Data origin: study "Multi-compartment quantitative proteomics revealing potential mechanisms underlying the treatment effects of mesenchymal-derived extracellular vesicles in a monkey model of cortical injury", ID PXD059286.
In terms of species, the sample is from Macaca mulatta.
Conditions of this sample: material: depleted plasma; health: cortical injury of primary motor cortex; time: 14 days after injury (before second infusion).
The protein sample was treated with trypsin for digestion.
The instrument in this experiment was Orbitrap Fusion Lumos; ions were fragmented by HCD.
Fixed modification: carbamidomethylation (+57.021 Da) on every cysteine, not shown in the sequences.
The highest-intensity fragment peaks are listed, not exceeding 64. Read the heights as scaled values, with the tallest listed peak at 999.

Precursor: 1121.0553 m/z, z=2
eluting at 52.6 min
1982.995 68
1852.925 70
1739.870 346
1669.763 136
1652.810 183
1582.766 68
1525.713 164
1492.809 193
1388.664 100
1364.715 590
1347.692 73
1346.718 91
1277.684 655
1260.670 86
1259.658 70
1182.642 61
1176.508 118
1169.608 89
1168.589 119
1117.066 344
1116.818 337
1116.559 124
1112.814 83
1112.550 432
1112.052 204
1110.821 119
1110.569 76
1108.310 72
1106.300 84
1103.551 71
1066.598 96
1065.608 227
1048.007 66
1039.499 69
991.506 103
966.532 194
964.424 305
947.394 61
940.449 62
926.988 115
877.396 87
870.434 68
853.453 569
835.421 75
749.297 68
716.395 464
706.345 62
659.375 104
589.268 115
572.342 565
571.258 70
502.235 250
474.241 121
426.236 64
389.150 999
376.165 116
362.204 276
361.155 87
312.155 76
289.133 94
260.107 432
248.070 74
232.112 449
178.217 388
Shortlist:
- CVEISCKSPDVIHGSPISQK (99%)
Modified residues: only the fixed ones
Monoisotopic mass: 2240.0929 Da
Error: +1.4 ppm
Explained intensity: 79%
Peak assignments:
a2: 232.112
int. SC: 248.070
b2: 260.107
int. CK: 289.133
int. PDV: 312.155
a3: 361.155
y3: 362.204
int. SCK: 376.165
b3: 389.150
int. PISQ: 426.236
a4: 474.241
b4: 502.235
b5-18: 571.258
y5: 572.342
b5: 589.268
y6: 659.375
y7: 716.395
b6: 749.297
y8: 853.453
y16^2+: 870.434
b7: 877.396
y17^2+: 926.988
b17^2+: 940.449
b8-17: 947.394
b8: 964.424
y9: 966.532
y18^2+: 991.506
b19-17^2+: 1039.499
b19^2+: 1048.007
y10: 1065.608
parent-18^2+: 1112.052
parent-17^2+: 1112.550
b10: 1176.508
y12-18: 1259.658
y12-17: 1260.670
y12: 1277.684
y13-18: 1346.718
y13-17: 1347.692
y13: 1364.715
b12: 1388.664
y14: 1492.809
b13: 1525.713
b14: 1582.766
b15: 1669.763
y16: 1739.870